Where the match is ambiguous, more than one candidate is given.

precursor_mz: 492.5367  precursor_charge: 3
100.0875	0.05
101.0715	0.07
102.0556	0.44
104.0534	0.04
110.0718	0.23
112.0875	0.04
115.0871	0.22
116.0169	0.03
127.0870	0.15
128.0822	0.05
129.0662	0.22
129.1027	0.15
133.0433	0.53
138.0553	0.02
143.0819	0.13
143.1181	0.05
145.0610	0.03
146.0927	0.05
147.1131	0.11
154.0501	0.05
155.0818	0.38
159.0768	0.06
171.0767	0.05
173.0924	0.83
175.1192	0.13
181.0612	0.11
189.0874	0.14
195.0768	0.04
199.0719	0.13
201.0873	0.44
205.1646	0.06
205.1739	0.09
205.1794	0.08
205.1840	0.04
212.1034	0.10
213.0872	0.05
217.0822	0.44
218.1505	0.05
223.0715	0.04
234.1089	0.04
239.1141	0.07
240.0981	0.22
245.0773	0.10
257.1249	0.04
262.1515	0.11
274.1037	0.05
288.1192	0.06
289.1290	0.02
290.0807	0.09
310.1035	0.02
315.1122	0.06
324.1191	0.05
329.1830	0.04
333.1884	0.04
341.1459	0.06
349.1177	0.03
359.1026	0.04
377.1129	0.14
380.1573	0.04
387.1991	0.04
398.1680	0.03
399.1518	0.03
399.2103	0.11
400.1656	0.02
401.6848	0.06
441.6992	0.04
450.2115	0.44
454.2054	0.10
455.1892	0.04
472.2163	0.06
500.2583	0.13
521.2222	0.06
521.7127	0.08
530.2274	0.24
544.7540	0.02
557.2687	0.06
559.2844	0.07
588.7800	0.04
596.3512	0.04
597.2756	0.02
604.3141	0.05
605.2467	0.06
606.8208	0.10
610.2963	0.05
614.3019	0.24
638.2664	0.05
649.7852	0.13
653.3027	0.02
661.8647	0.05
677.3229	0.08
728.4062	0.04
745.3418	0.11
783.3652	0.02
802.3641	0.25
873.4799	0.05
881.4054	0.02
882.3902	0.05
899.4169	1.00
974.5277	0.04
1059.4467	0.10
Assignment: AESEC[Carbamidomethyl]PGMNTHSR
Posterior probability: 99%
Alternatives: n/a
Chemical formula: C56H90N20O23S2
Intensity explained: 66%
Cleavages seen: 11 of 12
Fragment assignments: y8 = 899.4169, a2 = 173.0924, C(cam) immonium = 133.0433, b2 = 201.0873, E immonium = 102.0556, y8^2 = 450.2115, ES internal = 217.0822, PG internal = 155.0818, y7 = 802.3641, y9^2 = 530.2274, y5 = 614.3019, H immonium = 110.0718, PG-28 internal = 127.0870, ES-28 internal = 189.0874, SEC[Carbamidomethyl] internal = 377.1129, ES-18 internal = 199.0719, y4 = 500.2583, y1 = 175.1192, y2 = 262.1515, y3 = 399.2103, y6 = 745.3418, y9 = 1059.4467, EC[Carbamidomethyl] internal = 290.0807, y9-17^2 = 521.7127, TH internal = 239.1141, y7^2 = 401.6848, b3 = 288.1192, C[Carbamidomethyl]PG internal = 315.1122, y9-18^2 = 521.2222, y8-17 = 882.3902, y11^2 = 638.2664, y8-17^2 = 441.6992, SEC[Carbamidomethyl]-18 internal = 359.1026, R-17 immonium = 112.0875, M immonium = 104.0534, b4-18 = 399.1518, y8-18 = 881.4054, PGMN internal = 400.1656, y5-17 = 597.2756

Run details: Source organism: Homo sapiens. Sample details: strain: U2OS; material: cells; method: Q Exactive HF. The peptides result from digestion with trypsin. Fragmentation type: HCD.